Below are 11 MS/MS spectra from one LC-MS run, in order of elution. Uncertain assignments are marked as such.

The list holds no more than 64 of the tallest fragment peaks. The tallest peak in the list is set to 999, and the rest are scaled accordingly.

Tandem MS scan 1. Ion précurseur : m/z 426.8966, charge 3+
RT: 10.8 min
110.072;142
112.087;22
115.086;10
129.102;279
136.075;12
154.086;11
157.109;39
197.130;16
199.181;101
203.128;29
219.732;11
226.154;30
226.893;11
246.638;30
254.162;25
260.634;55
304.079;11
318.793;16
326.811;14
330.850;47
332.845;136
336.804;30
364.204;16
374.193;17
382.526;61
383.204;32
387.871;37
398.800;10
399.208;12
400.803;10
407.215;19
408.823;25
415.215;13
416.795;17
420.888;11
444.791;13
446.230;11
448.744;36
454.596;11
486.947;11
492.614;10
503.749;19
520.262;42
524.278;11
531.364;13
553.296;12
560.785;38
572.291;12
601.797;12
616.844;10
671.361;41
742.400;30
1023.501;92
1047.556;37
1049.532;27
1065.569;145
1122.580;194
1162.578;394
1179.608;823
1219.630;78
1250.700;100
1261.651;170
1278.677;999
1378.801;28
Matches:
  RPEHASGRRNV - good, 90%
PTMs: none
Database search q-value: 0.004
Protein match: Zinc transporter ZIP6 (SLC39A6, Q13433)
Protein positions: 168-178
Taxon: Homo sapiens
Measured neutral mass: 1277.668 Da
Ions assigned:
- p+, 1278.677
- y10+, 1122.580
- immonium H, 110.072
- b4++, 260.634
- b4+, 520.262
- y6-NH3+, 671.361
- b9+, 1047.556
- y8++, 448.744
- b3+, 383.204
- y7-NH3+, 742.400
- b2+, 254.162
- immonium R-NH3, 112.087
- b8++, 446.230
- b9++, 524.278

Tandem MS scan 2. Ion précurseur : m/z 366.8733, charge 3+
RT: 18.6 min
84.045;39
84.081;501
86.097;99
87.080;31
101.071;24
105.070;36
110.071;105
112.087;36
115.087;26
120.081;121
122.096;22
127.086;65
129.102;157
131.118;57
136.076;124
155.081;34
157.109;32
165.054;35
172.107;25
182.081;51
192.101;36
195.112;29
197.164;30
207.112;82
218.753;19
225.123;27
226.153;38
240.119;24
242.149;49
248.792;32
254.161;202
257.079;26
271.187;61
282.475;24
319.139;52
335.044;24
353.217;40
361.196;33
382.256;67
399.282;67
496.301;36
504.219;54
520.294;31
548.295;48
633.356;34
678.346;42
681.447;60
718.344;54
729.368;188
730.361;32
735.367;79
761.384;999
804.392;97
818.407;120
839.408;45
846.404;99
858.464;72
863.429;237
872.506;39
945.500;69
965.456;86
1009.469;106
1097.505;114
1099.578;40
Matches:
  KLQPKGQHY - good, 90%
PTMs: none
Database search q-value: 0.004
Protein match: Formylglycine-generating enzyme (SUMF1, Q8NBK3)
Protein positions: 249-257
Taxon: Homo sapiens
Measured neutral mass: 1097.598 Da
Ions assigned:
- immonium K-NH3, 84.081
- y6+, 729.368
- immonium Y, 136.076
- immonium H, 110.071
- immonium L/I, 86.097
- y4+, 504.219
- y2+, 319.139
- y1+, 182.081
- b3-NH3+, 353.217
- immonium Q-NH3, 84.045
- p-NH3+++, 361.196
- immonium Q, 101.071
Likely co-fragmented peptide: GPSPQHHRAL (3+), giving b2+ 155.081, y4+ 496.301, y5+ 633.356, y7+ 858.464, y8+ 945.500

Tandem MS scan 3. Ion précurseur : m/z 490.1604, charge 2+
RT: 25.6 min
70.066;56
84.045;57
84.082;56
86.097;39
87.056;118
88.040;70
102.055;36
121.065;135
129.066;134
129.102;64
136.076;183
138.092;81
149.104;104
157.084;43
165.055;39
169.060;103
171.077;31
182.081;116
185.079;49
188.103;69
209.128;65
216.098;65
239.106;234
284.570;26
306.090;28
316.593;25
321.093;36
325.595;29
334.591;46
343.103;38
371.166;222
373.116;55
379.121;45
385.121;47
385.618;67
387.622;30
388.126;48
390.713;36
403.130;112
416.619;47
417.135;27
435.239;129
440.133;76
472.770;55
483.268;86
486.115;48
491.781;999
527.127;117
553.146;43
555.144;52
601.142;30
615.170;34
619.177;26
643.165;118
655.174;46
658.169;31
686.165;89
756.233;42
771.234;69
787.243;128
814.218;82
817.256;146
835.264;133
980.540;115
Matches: no peptide assigned
Measured neutral mass: 978.306 Da

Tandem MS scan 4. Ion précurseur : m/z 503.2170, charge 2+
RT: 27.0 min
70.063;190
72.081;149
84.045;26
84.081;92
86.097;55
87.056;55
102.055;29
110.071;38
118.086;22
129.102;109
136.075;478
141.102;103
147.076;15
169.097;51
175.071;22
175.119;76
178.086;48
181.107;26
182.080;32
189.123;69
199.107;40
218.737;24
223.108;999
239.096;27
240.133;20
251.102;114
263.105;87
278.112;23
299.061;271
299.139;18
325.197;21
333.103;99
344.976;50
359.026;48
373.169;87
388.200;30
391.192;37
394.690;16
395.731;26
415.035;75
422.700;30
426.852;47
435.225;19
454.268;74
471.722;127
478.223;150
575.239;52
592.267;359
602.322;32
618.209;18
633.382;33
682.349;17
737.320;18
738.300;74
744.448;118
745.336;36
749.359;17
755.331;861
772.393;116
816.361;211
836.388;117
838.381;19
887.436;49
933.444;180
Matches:
  SYYNSSER - good, 95%
PTMs: none
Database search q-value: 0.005
Protein match: E3 ubiquitin-protein ligase TRIM11 (TRIM11, Q96F44)
Protein positions: 385-392
Taxon: Homo sapiens
Measured neutral mass: 1004.419 Da
Ions assigned:
- a2+, 223.108
- y6+, 755.331
- immonium Y, 136.075
- y5+, 592.267
- y4+, 478.223
- b2+, 251.102
- y1+, 175.119
- y6-NH3+, 738.300
- immonium N, 87.056
- y5-NH3+, 575.239
- y3+, 391.192
- immonium E, 102.055
- immonium E-H2O, 84.045
- internal YN, 278.112
- internal SS, 175.071
- y6-H2O+, 737.320
- internal SS-CO, 147.076

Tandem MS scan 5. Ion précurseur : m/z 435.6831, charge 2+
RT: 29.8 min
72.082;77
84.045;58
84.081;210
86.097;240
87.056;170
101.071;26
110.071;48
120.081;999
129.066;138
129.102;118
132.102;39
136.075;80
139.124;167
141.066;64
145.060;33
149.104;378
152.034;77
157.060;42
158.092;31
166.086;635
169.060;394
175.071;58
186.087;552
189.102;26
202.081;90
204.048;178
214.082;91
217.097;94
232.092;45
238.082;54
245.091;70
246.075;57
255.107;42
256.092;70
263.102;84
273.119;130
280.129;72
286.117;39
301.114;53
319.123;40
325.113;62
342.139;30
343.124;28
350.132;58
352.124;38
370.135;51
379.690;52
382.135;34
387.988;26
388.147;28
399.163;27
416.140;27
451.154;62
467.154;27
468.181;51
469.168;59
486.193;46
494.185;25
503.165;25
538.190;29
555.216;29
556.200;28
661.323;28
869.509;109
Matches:
  GQSSGSSNF - fair, 80%
  something unlisted - speculative, 20%
Measured neutral mass: 869.352 Da
Ions assigned:
- immonium F, 120.081
- y1+, 166.086
- b2+, 186.087
- b2-NH3+, 169.060
- immonium N, 87.056
- b3+, 273.119
- internal SSG-H2O, 214.082
- internal SN, 202.081
- y2-NH3+, 263.102
- y2+, 280.129
- b3-NH3+, 256.092
- y3-NH3+, 350.132
- internal SS, 175.071
- immonium Q-NH3, 84.045
- b6-H2O+, 486.193
- internal SSG, 232.092
- internal SS-H2O, 157.060
- b3-H2O+, 255.107
- internal SSGS, 319.123
- internal SG, 145.060
- a2+, 158.092
- b4-H2O+, 342.139
- b4-NH3+, 343.124
- b5-H2O+, 399.163
- immonium Q, 101.071
- y5-NH3+, 494.185

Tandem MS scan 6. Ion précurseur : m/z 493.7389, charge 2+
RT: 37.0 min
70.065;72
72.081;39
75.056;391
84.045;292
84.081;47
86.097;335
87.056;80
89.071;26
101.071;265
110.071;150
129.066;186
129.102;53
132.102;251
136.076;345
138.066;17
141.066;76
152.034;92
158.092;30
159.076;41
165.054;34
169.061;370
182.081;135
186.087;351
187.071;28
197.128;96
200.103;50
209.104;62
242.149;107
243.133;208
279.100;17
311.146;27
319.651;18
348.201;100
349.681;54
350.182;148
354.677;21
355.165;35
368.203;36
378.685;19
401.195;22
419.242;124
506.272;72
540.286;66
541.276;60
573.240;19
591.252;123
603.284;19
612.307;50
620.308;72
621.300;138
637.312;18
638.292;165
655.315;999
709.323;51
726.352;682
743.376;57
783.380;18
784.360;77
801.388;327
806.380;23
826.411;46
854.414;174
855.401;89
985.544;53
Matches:
  GQPLHASNY - tentative, 55%
  something unlisted - tentative, 45%
Measured neutral mass: 985.463 Da
Ions assigned:
- b2-NH3+, 169.061
- b2+, 186.087
- immonium Y, 136.076
- immonium L/I, 86.097
- y7+, 801.388
- immonium Q-NH3, 84.045
- immonium Q, 101.071
- immonium H, 110.071
- y1+, 182.081
- internal PLHA, 419.242
- y5+, 591.252
- internal PLH, 348.201
- immonium N, 87.056
- y7-NH3+, 784.360
- immonium P, 70.065
- internal PLHAS, 506.272
- a2+, 158.092
- y7++, 401.195
- y5-H2O+, 573.240
- y7-H2O+, 783.380
- y2-NH3+, 279.100

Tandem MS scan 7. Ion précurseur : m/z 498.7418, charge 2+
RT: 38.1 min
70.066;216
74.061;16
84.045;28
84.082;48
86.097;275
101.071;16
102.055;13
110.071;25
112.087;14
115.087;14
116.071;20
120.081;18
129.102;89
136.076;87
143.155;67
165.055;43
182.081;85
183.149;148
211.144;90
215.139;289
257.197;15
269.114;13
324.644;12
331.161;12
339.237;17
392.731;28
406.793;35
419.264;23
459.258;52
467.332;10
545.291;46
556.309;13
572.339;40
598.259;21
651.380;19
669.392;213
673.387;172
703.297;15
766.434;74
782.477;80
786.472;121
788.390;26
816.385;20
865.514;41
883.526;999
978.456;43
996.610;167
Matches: unidentified
Measured neutral mass: 995.469 Da

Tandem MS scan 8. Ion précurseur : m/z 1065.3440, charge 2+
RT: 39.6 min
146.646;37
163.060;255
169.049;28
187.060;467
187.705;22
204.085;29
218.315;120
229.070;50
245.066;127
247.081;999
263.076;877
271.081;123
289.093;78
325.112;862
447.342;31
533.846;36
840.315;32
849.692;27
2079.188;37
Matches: not identified
Measured neutral mass: 2128.673 Da

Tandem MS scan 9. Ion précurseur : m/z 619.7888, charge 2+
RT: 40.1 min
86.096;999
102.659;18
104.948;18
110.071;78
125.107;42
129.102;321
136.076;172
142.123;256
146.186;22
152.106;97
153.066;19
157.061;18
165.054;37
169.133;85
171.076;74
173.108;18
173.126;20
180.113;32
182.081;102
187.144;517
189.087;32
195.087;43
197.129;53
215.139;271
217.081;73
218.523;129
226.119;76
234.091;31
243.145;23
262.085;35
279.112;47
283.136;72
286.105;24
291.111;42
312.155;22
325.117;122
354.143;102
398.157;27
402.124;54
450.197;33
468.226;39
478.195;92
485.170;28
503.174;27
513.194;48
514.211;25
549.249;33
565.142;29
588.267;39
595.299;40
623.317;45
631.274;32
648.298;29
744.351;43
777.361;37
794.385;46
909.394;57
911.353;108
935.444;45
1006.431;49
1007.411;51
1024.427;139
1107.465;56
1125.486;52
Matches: no confident match
Measured neutral mass: 1237.563 Da

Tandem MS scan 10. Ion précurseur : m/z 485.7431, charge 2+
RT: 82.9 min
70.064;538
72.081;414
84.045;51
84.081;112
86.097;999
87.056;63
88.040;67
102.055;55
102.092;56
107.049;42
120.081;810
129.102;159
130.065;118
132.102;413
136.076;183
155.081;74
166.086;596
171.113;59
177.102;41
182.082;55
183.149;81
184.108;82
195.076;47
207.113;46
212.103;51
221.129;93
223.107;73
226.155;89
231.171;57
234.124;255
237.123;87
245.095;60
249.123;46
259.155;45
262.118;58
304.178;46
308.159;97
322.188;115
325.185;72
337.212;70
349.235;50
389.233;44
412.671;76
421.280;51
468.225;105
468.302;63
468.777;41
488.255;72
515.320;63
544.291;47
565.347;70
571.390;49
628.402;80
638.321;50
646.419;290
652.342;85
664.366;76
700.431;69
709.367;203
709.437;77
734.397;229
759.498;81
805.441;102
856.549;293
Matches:
  NFGPKGFGF - fair, 75%
  something unlisted - speculative, 25%
Measured neutral mass: 969.472 Da
Ions assigned:
- immonium F, 120.081
- y1+, 166.086
- immonium P, 70.064
- a2+, 234.124
- y7+, 709.367
- immonium K-NH3, 84.081
- y6+, 652.342
- y2+, 223.107
- a1+, 87.056
- b2-NH3+, 245.095
- b2+, 262.118
- b5+, 544.291

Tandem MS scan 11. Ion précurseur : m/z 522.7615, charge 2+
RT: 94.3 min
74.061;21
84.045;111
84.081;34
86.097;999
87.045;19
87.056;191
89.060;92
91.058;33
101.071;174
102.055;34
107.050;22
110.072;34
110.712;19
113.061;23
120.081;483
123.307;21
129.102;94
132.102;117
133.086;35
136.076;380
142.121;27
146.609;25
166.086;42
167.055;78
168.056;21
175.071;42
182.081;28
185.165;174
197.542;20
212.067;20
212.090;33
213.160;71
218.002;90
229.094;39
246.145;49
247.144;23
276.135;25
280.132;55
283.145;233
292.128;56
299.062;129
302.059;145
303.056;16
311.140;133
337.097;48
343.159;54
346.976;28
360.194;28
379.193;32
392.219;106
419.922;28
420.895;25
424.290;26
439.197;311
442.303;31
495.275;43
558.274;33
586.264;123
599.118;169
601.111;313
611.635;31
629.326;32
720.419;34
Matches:
  FYQFVNNL - good, 90%
PTMs: none
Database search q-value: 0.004
Protein match: E3 ubiquitin-protein ligase RLIM (RLIM, Q9NVW2)
Protein positions: 32-39
Taxon: Homo sapiens
Measured neutral mass: 1043.508 Da
Ions assigned:
- immonium L/I, 86.097
- immonium F, 120.081
- immonium Y, 136.076
- b3+, 439.197
- a2+, 283.145
- immonium N, 87.056
- immonium Q, 101.071
- b2+, 311.140
- b4+, 586.264
- y1+, 132.102
- immonium Q-NH3, 84.045
- internal YQ, 292.128
- y3-NH3+, 343.159
- y2+, 246.145
- internal NN, 229.094
- a4+, 558.274
- internal QF, 276.135
- internal FV, 247.144

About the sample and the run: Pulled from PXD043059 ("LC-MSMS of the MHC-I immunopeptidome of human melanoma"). This one is from Homo sapiens. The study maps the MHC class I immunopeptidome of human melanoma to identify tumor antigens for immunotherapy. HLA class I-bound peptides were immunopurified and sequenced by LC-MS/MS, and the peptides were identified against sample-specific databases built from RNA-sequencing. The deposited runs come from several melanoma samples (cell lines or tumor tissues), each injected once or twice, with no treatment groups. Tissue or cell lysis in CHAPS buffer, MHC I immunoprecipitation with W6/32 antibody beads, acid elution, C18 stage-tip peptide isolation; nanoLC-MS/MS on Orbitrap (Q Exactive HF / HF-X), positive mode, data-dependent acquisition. Recorded for this sample: extract: MHC class I immunoprecipitated peptides. Keep in mind that nobody digested this sample with a protease before measuring it.